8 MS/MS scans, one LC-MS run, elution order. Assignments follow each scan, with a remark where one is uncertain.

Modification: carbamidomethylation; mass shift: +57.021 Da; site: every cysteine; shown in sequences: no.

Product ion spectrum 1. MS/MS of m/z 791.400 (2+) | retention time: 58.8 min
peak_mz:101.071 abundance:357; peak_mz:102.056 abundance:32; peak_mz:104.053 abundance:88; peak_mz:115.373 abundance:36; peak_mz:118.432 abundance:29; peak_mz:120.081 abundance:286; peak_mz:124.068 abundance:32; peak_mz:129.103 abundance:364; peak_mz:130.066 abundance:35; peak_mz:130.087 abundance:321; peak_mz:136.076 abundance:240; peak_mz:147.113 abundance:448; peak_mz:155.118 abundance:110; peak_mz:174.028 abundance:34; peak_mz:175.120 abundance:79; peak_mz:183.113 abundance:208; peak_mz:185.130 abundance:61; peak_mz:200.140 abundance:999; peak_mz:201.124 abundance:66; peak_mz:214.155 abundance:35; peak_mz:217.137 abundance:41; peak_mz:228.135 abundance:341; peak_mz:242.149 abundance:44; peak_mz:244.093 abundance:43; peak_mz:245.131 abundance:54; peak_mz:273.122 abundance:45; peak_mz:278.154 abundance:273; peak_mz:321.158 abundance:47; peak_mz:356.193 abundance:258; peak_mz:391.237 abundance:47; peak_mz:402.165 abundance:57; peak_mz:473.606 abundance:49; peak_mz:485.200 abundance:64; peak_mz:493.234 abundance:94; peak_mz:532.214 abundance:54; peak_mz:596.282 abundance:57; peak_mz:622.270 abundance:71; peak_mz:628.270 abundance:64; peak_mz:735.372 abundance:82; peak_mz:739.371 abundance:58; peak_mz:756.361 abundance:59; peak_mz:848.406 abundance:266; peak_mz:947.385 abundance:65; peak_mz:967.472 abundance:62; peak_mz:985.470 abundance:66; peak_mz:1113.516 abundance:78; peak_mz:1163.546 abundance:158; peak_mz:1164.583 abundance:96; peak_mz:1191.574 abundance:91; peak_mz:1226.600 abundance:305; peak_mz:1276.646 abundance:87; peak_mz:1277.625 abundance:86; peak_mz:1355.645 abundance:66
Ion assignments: 147.113 is y1, 278.154 is y2, 391.237 is y3, 1113.516 is y9, 1226.600 is y10, 228.135 is b2, 356.193 is b3, 848.406 is b7, 1191.574 is b10, 129.103 is y1-H2O, 130.087 is y1-NH3, 200.140 is a2, 214.155 is int. LQ-CO, 217.137 is int. LM-CO, 242.149 is int. LQ, 245.131 is int. LM, 101.071 is Imm-Q, 104.053 is Imm-M
ID: NLQLEIDTNQLMK with a sodium ion in place of a proton (+21.982 Da) (unlocalised)
Estimated probability: 90%

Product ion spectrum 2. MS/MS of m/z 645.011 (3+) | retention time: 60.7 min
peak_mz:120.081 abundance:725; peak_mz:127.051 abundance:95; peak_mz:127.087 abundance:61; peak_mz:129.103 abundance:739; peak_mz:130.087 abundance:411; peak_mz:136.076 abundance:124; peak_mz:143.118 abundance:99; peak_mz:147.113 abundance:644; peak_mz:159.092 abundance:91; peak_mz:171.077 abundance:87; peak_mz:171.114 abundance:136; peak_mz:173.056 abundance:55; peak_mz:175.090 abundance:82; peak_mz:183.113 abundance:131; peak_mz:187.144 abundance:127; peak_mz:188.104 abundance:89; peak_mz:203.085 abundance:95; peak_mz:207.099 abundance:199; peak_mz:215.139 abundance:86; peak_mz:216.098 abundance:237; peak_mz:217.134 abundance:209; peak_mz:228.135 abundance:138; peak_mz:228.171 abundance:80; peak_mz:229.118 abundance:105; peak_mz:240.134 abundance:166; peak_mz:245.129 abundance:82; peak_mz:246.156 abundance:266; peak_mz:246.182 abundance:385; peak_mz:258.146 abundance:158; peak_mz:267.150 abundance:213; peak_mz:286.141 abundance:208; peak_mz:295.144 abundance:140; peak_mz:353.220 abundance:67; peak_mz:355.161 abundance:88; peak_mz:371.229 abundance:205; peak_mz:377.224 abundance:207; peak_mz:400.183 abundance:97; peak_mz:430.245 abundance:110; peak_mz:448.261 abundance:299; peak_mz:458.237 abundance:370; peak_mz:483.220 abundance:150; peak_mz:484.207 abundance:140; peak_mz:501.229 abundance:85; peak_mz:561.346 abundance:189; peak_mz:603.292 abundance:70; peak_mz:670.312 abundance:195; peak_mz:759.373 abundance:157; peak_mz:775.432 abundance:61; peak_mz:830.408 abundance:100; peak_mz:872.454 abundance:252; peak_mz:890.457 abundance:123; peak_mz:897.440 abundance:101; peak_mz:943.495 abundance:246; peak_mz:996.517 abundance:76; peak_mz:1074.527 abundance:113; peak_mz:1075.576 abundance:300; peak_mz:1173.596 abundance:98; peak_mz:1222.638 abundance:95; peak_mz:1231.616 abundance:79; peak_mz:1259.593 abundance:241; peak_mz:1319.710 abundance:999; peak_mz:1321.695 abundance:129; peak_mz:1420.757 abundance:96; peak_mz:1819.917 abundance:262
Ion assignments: 147.113 is y1, 246.182 is y2, 377.224 is y3, 448.261 is y4, 561.346 is y5, 775.432 is y7, 890.457 is y8, 1075.576 is y10, 1222.638 is y11, 1319.710 is y12, 1420.757 is y13, 1819.917 is y17, 229.118 is b2, 286.141 is b3, 129.103 is y1-H2O, 130.087 is y1-NH3, 228.171 is y2-H2O, 872.454 is y8-H2O, 759.373 is y14-NH3^2+, 897.440 is b9-H2O, 258.146 is a3, 143.118 is int. GL-CO, 171.114 is int. GL, 173.056 is int. N[+0.9840]G, 175.090 is int. AM-CO, 188.104 is int. NT-CO, 203.085 is int. AM, 216.098 is int. NT, 217.134 is int. PF-CO, 228.135 is int. LN, 245.129 is int. PF, 400.183 is int. N[+0.9840]GLN, 430.245 is int. PFGK, 120.081 is Imm-F
ID: IN[+0.9840]GLNTPFGKDDVIAMVK
Estimated probability: 95%

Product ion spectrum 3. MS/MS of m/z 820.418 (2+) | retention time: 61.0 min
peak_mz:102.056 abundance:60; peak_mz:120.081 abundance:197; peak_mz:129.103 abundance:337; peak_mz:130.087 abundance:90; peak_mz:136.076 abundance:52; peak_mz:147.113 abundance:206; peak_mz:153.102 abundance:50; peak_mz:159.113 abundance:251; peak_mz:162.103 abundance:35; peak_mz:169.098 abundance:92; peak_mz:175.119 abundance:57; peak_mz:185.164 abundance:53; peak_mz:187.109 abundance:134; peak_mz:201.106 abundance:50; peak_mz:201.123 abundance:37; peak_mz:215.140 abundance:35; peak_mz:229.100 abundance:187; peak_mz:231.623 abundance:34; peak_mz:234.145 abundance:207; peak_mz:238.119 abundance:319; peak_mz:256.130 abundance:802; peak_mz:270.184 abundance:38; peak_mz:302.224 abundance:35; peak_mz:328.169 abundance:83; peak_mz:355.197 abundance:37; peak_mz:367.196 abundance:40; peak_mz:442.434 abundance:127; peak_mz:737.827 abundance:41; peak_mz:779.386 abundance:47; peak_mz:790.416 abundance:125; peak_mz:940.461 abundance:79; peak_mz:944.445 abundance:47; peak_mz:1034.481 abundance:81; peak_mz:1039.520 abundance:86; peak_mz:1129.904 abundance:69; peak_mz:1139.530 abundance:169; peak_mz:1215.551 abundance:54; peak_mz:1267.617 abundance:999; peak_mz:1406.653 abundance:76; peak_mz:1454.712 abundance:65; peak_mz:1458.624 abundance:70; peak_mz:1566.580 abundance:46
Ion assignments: 147.113 is y1, 234.145 is y2, 940.461 is y8, 1039.520 is y9, 1267.617 is y11, 187.109 is b2, 129.103 is y1-H2O, 130.087 is y1-NH3, 169.098 is b2-H2O, 256.130 is b3-H2O, 355.197 is b4-H2O, 159.113 is a2, 201.106 is int. PM-CO, 229.100 is int. PM, 328.169 is int. VPM, 102.056 is Imm-E
ID: VSSVPMVIVLDEDSK with a sodium ion in place of a proton (+21.982 Da) (unlocalised)
Estimated probability: 40%
Alternatives: anything else (confidence 60%)

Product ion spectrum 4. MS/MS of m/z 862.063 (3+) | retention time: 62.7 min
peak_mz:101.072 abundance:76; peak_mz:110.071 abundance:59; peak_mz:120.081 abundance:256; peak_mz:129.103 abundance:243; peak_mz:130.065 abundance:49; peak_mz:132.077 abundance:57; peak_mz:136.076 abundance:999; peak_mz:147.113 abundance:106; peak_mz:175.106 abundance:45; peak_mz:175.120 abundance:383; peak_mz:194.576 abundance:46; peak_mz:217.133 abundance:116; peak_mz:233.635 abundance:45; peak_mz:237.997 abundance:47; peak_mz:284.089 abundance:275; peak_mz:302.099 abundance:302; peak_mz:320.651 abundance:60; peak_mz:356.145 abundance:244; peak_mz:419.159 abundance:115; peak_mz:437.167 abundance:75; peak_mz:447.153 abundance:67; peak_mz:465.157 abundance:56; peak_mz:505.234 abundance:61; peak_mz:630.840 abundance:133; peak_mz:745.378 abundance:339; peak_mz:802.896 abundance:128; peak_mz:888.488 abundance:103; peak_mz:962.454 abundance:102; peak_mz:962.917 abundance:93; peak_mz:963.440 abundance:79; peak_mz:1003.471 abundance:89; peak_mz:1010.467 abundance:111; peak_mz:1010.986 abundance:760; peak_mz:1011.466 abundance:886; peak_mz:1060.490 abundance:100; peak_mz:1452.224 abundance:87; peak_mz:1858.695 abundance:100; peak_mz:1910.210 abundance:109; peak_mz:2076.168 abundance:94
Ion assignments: 175.120 is y1, 888.488 is y8, 630.840 is y11^2+, 745.378 is y13^2+, 802.896 is y14^2+, 962.454 is y17^2+, 1010.986 is y18^2+, 1060.490 is y19^2+, 302.099 is b3, 465.157 is b4, 284.089 is b3-H2O, 447.153 is b4-H2O, 437.167 is a4, 120.081 is Imm-F, 136.076 is Imm-Y
ID: EGDYVPFGN[+0.9840]DNDRTDELAVMVAR
Estimated probability: 85%
Alternatives: anything else (confidence 15%)

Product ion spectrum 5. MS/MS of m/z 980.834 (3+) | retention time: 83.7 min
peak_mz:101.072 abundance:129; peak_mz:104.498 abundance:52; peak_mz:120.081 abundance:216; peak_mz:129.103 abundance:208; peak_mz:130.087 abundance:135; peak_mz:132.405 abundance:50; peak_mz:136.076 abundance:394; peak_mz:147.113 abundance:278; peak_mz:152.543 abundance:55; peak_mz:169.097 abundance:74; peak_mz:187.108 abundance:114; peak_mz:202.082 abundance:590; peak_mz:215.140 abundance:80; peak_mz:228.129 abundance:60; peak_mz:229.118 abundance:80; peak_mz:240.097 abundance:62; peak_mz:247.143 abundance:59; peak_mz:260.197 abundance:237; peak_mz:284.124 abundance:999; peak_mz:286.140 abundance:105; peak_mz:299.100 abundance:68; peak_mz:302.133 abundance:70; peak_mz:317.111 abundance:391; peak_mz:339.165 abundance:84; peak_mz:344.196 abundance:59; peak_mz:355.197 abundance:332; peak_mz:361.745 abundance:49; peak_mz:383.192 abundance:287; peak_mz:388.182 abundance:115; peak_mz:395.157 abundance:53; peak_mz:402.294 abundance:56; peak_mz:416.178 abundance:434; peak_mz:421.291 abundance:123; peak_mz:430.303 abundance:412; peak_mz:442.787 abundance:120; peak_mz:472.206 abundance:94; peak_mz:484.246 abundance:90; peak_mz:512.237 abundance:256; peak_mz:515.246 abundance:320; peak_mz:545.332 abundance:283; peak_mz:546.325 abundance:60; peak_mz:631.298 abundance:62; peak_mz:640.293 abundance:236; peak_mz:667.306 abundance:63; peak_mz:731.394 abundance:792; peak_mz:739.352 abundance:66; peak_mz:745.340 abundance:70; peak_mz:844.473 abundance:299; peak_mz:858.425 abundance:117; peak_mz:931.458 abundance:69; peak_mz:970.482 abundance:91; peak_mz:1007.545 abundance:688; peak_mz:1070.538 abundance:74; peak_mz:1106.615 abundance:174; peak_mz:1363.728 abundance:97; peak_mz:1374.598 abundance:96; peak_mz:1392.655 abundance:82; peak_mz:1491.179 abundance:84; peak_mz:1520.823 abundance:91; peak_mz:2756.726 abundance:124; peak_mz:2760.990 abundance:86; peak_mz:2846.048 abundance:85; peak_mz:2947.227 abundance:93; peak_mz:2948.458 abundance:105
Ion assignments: 147.113 is y1, 260.197 is y2, 430.303 is y4, 545.332 is y5, 731.394 is y7, 844.473 is y8, 1007.545 is y9, 1106.615 is y10, 202.082 is b2, 317.111 is b3, 416.178 is b4, 515.246 is b5, 129.103 is y1-H2O, 130.087 is y1-NH3, 299.100 is b3-H2O, 388.182 is a4, 169.097 is int. PA, 215.140 is int. TI, 229.118 is int. VE, 247.143 is int. VF, 284.124 is int. PAD, 286.140 is int. ADV, 302.133 is int. SDV, 383.192 is int. PADV, 472.206 is int. DVEQ, 512.237 is int. PADVE, 640.293 is int. PADVEQ, 101.072 is Imm-Q, 120.081 is Imm-F, 136.076 is Imm-Y
ID: NSDVVFTIVGYPADVEQVYLGEN[+0.9840]GLIK
Estimated probability: 99%

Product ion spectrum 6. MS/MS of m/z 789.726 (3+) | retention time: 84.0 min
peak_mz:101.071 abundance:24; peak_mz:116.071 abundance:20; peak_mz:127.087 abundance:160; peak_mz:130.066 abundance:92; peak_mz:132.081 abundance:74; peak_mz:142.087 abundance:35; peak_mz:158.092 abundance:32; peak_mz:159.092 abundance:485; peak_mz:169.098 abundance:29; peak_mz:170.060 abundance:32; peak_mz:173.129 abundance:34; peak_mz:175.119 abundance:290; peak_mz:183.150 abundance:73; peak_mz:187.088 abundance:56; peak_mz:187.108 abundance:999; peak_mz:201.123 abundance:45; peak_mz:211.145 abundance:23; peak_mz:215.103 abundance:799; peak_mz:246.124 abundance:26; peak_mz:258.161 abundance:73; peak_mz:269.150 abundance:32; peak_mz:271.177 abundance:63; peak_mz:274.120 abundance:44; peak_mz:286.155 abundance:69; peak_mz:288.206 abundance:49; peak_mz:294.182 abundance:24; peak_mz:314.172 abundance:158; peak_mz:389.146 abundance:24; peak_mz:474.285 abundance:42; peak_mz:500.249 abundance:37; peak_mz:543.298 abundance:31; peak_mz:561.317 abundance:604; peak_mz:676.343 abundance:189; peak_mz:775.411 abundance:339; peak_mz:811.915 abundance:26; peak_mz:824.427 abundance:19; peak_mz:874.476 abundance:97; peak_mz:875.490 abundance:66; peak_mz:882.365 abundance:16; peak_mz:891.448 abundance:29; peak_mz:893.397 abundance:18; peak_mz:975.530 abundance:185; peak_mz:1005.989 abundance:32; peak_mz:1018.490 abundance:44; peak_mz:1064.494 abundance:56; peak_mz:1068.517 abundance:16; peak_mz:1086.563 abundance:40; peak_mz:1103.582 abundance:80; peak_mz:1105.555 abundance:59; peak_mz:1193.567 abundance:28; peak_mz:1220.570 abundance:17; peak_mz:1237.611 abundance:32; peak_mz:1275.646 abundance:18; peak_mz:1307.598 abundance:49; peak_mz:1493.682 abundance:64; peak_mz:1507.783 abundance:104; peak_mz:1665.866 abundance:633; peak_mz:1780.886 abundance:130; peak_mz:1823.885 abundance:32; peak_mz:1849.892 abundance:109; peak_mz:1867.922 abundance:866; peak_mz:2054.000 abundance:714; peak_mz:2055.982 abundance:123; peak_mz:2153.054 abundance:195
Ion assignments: 175.119 is y1, 288.206 is y2, 474.285 is y3, 561.317 is y4, 676.343 is y5, 775.411 is y6, 874.476 is y7, 975.530 is y8, 1103.582 is y9, 1780.886 is y16, 1867.922 is y17, 2054.000 is y18, 2153.054 is y19, 215.103 is b2, 314.172 is b3, 500.249 is b4, 882.365 is b8, 1193.567 is b11, 1493.682 is b14, 158.092 is y1-NH3, 271.177 is y2-NH3, 543.298 is y4-H2O, 1086.563 is y9-NH3, 1849.892 is y17-H2O, 1018.490 is y18-H2O^2+, 1068.517 is y19-NH3^2+, 187.108 is a2, 173.129 is int. TV-CO, 183.150 is int. PI-CO, 201.123 is int. TV, 211.145 is int. PI, 246.124 is int. WS-CO, 258.161 is int. VW-CO, 274.120 is int. WS, 286.155 is int. VW, 389.146 is int. DSW, 101.071 is Imm-Q, 159.092 is Imm-W
ID: DVVWSDGTPITAQTVVDSWLR with a sodium ion in place of a proton (+21.982 Da) (unlocalised)
Estimated probability: 90%

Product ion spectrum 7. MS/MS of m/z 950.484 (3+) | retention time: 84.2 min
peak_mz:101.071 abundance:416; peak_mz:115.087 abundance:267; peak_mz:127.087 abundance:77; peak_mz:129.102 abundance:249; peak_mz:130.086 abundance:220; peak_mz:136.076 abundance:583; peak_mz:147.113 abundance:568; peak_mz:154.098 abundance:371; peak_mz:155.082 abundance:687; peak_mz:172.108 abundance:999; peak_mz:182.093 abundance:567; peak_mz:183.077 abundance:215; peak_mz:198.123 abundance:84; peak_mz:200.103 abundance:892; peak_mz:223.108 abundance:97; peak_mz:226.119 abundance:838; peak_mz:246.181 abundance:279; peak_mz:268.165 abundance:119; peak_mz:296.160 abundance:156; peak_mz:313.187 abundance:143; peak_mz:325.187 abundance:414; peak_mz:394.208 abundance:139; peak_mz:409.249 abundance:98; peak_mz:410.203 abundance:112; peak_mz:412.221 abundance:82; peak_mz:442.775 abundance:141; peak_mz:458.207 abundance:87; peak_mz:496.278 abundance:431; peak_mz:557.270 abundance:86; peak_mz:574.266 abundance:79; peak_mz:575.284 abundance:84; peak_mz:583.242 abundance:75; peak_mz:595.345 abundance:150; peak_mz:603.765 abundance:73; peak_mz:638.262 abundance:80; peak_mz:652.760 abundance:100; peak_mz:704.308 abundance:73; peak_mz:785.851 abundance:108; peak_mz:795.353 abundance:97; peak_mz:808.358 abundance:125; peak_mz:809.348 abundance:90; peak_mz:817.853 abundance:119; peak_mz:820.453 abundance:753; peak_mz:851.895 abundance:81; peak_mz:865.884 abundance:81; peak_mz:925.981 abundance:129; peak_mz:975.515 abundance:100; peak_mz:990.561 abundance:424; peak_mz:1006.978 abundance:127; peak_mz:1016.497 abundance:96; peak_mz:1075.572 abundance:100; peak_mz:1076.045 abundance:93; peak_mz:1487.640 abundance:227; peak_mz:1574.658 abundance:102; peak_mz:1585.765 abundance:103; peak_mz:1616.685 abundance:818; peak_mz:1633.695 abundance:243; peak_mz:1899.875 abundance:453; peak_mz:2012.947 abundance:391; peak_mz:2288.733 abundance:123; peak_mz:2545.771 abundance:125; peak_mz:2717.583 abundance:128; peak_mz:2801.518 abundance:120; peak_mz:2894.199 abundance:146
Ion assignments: 147.113 is y1, 246.181 is y2, 409.249 is y3, 496.278 is y4, 595.345 is y5, 820.453 is y7, 990.561 is y9, 925.981 is y17^2+, 975.515 is y18^2+, 200.103 is b2, 313.187 is b3, 1633.695 is b16, 129.102 is y1-H2O, 130.086 is y1-NH3, 182.093 is b2-H2O, 183.077 is b2-NH3, 296.160 is b3-NH3, 410.203 is b4-H2O, 583.242 is b6-NH3, 1487.640 is b15-NH3, 1616.685 is b16-NH3, 1899.875 is b19-NH3, 2012.947 is b20-NH3, 101.071 is a1, 172.108 is a2, 127.087 is int. GP-CO, 155.082 is int. GP, 198.123 is int. PQ-CO, 226.119 is int. PQ, 268.165 is int. GLP, 325.187 is int. PQV, 412.221 is int. PQVS, 575.284 is int. PQVSY, 136.076 is Imm-Y
ID: QAIDGDTAQVGPEIAELLGLPQVSYVK and a calcium ion in place of two protons (+37.947 Da), position not fixed by the fragments
Estimated probability: 40%
Alternatives: anything else (confidence 60%)

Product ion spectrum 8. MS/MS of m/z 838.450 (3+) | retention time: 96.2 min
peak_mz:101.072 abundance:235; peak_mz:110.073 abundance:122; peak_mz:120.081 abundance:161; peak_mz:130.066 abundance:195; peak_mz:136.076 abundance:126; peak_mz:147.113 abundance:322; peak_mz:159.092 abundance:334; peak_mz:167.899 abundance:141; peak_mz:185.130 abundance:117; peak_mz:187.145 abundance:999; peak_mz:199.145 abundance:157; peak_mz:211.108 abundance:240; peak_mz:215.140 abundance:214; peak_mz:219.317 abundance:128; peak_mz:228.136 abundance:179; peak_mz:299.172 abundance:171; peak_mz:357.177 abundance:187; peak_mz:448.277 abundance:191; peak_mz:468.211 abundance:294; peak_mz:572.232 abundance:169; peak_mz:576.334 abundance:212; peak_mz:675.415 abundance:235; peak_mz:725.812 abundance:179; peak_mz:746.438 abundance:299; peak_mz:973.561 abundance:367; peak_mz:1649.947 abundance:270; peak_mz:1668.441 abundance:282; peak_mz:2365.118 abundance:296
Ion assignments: 147.113 is y1, 448.277 is y4, 576.334 is y6, 675.415 is y7, 746.438 is y8, 973.561 is y10, 215.140 is b2, 187.145 is a2, 185.130 is int. IA, 199.145 is int. VV, 228.136 is int. VQ, 299.172 is int. VQA, 101.072 is Imm-Q, 159.092 is Imm-W
ID: TIADANAEDGWIALVVQAVGASTIK
Estimated probability: 90%

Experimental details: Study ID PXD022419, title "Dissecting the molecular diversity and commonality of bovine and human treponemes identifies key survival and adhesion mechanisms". The sample: material: cell pellet. Digested with trypsin. The instrument used was Q Exactive.